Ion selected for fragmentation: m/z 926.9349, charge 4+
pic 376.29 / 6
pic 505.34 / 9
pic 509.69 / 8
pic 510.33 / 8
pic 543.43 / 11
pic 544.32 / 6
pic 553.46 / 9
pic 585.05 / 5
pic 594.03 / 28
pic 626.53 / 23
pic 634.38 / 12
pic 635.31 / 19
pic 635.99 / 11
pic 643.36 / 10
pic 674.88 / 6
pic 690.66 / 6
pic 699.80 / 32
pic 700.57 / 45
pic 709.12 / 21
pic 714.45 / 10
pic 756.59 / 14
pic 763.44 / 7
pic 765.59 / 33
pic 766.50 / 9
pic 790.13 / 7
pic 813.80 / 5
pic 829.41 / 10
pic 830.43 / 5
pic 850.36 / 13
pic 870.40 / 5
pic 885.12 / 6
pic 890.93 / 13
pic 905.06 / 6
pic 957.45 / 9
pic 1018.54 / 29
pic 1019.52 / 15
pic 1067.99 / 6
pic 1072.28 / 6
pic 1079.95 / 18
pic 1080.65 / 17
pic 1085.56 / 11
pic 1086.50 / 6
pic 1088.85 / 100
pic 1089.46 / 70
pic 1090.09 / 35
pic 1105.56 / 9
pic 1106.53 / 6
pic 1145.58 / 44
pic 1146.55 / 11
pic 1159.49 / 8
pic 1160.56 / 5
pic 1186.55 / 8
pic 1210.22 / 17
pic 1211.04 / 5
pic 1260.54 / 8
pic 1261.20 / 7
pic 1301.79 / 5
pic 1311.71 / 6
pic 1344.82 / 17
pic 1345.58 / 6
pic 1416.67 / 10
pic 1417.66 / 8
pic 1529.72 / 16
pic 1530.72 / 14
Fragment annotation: 376.29 (y1); 505.34 (y2); 634.38 (y3); 763.44 (y4); 850.36 (y5); 1018.54 (y7); 509.69 (y7++); 1105.56 (y8); 553.46 (y8++); 1088.85 (y18++); 1260.54 (y21++); 643.36 (b4); 714.45 (b5); 829.41 (b6); 957.45 (b7); 1085.56 (b8); 543.43 (b8++); 1186.55 (b9); 594.03 (b9++); 1416.67 (b11); 1529.72 (b12); 765.59 (b12++); 1301.79 (y22-H2O++); 905.06 (b15-H2O++); 1079.95 (y18-NH3++ or y18-H2O++); 830.43 (b6 M+1); 1019.52 (y7 M+1); 1086.50 (b8 M+1); 1106.53 (y8 M+1); 1417.66 (b11 M+1); 1530.72 (b12 M+1)
Top candidate: (+229.16)-QADVADQQTTELPAEN(+0.98)GETENQSPASEEEK(+229.16) (55%); (+229.16)-QADVADQQTTELPAENGETEN(+0.98)QSPASEEEK(+229.16) (25%); (+229.16)-QADVADQQTTELPAENGETENQ(+0.98)SPASEEEK(+229.16) (10%)
Protein's organism: Mus musculus

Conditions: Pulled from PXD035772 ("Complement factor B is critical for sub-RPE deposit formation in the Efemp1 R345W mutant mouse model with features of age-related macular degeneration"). The sample originates from Mus musculus. The enzyme used for digestion was trypsin. Data were collected with CID fragmentation on Orbitrap Fusion Lumos. MS2 resolution: low (0.5 m/z tolerance).